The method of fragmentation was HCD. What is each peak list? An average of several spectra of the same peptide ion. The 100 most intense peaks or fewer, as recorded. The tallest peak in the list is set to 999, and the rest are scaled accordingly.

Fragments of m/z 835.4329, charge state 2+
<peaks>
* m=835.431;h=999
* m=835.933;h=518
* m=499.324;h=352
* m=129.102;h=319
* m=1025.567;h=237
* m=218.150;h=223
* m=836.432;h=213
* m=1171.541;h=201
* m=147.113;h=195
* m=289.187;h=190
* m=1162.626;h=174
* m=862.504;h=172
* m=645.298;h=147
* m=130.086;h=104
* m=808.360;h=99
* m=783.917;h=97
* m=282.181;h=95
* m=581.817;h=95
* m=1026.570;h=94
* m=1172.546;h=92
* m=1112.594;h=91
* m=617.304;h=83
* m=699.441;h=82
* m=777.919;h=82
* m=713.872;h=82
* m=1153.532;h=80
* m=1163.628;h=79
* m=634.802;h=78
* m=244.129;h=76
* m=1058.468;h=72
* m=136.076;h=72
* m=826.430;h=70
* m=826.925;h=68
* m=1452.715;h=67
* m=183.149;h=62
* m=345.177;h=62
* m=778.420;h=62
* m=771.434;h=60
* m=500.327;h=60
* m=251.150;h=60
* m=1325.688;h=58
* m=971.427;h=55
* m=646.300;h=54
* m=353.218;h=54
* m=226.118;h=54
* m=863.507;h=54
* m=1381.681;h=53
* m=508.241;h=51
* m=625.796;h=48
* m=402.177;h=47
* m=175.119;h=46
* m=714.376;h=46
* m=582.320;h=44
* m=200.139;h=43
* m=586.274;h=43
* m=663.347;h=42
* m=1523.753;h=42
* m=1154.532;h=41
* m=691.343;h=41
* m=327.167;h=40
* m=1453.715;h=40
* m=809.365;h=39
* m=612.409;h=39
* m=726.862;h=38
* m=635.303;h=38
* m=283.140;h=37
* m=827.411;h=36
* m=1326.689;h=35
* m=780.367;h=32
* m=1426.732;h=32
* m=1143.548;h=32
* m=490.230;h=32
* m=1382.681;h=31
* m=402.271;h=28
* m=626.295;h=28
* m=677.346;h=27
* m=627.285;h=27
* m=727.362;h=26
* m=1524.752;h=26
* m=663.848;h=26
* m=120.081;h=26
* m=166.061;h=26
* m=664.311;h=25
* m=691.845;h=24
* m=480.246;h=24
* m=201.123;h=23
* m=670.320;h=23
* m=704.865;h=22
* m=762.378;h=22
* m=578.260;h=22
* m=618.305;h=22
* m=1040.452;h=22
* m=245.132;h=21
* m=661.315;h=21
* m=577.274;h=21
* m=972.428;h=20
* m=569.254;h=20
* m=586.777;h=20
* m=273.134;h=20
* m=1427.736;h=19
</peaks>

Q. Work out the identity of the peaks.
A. 147.113 [y1+ +K]; 218.150 [y2+ +A]; 289.187 [y3+ +A]; 402.271 [y4+ +L]; 499.324 [y5+ +P]; 612.409 [y6+ +L]; 699.441 [y7+ +S]; 862.504 [y8+ +Y]; 1025.567 [y9+ +Y]; 1162.626 [y10+ +H]; 581.817 [y10++]; 1325.688 [y11+ +Y]; 663.347 [y11++]; 1426.732 [y12+ +T]; 713.872 [y12++]; 777.919 [y13++ +K]; 244.129 [b2+ +DK]; 345.177 [b3+ +T]; 508.241 [b4+ +Y]; 645.298 [b5+ +H]; 808.360 [b6+ +Y]; 971.427 [b7+ +Y]; 1171.541 [b9+ +SL]; 586.274 [b9++]; 634.802 [b10++ +P]; 1381.681 [b11+ +L]; 691.343 [b11++]; 1452.715 [b12+ +A]; 726.862 [b12++]; 1523.753 [b13+ +A]; 762.378 [b13++]; 129.102 [y1-H2O+]; 130.086 [y1-NH3+]; 200.139 [y2-H2O+]; 201.123 [y2-NH3+]; 704.865 [y12-H2O++]; 226.118 [b2-H2O+]; 327.167 [b3-H2O+]; 490.230 [b4-H2O+]; 627.285 [b5-H2O+]; 1040.452 [b8-H2O+]; 1153.532 [b9-H2O+]; 577.274 [b9-H2O++]; 625.796 [b10-H2O++]; 480.246 [a4+]; 617.304 [a5+]; 780.367 [a6+]; 1143.548 [a9+]; 826.430 [p-H2O++]; 835.431 [p++]; 282.181 [PLA internal]; 353.218 [PLAA internal]; 402.177 [TYH internal]; 136.076 [imm. Y]; 245.132 [b2+ M+1]; 500.327 [y5+ M+1]; 582.320 [y10++ M+1]; 586.777 [b9++ M+1]; 618.305 [a5+ M+1]; 626.295 [b10-H2O++ M+1]; 635.303 [b10++ M+1]; 646.300 [b5+ M+1]; 663.848 [y11++ M+1]; 691.845 [b11++ M+1]; 714.376 [y12++ M+1]; 727.362 [b12++ M+1]; 778.420 [y13++ M+1]; 809.365 [b6+ M+1]; 826.925 [p-H2O++ M+1]; 835.933 [p++ M+1]; 836.432 [p++ M+2]; 863.507 [y8+ M+1]; 972.428 [b7+ M+1]; 1026.570 [y9+ M+1]; 1154.532 [b9-H2O+ M+1]; 1163.628 [y10+ M+1]; 1172.546 [b9+ M+1]; 1326.689 [y11+ M+1]; 1382.681 [b11+ M+1]; 1427.736 [y12+ M+1]; 1453.715 [b12+ M+1]; 1524.752 [b13+ M+1]

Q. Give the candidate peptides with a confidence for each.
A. DKTYHYYSLPLAAK
Confidence: 0.99
Not ruled out: n/a

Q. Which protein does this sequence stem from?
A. Aconitate hydratase A (acnA, P25516), residues 17 to 30.

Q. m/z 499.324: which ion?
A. m/z 499.324 is due to y5+, that is, the last 5 residues (PLAAK), charge 1+.